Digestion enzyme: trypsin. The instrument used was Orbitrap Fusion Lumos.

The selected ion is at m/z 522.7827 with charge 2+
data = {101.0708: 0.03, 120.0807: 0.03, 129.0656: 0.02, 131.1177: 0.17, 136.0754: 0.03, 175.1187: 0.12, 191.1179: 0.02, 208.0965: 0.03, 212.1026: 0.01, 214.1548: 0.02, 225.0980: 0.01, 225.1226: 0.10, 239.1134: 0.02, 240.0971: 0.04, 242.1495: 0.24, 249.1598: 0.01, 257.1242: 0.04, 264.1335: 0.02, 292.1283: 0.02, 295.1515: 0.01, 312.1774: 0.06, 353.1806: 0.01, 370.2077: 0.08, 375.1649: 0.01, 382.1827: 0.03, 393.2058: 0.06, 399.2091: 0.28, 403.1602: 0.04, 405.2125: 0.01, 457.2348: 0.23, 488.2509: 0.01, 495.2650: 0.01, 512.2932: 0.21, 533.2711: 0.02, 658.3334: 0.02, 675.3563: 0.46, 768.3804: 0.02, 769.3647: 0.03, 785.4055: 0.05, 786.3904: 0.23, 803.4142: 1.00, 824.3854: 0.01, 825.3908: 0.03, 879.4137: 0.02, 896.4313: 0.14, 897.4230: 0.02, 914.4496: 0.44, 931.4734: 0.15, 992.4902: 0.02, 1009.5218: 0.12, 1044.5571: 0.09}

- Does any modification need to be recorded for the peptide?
  Negative.

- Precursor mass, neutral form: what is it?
  That works out to 1043.551 Da: (m/z − 1.00728) × 2.

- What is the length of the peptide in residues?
  8 residues in total.

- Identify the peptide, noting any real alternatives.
  1. IQQYISHR, confident

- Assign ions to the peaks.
    101.0708 imm. Q
  136.0754 imm. Y
  175.1187 y1
  214.1548 a2
  225.0980 SH internal
  225.1226 b2-NH3
  242.1495 b2
  257.1242 QQ internal
  264.1335 QY-CO internal
  292.1283 QY internal
  295.1515 y2-NH3
  312.1774 y2
  353.1806 b3-NH3
  370.2077 b3
  382.1827 y3-NH3
  393.2058 y6-H2O^2
  399.2091 y3
  405.2125 QYI internal
  457.2348 y7-H2O^2
  495.2650 y4-NH3
  512.2932 y4
  533.2711 b4
  658.3334 y5-NH3
  675.3563 y5
  785.4055 y6-H2O
  786.3904 y6-NH3
  803.4142 y6
  914.4496 y7-NH3
  931.4734 y7
  1044.5571 p

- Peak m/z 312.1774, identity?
  At m/z 312.1774 the ion is y2, which denotes the last 2 residues (HR), charge 1+.

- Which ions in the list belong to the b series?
  b2, b3 and b4.

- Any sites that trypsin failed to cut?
  Zero.

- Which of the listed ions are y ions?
  y1, y2, y3, y4, y5, y6 and y7.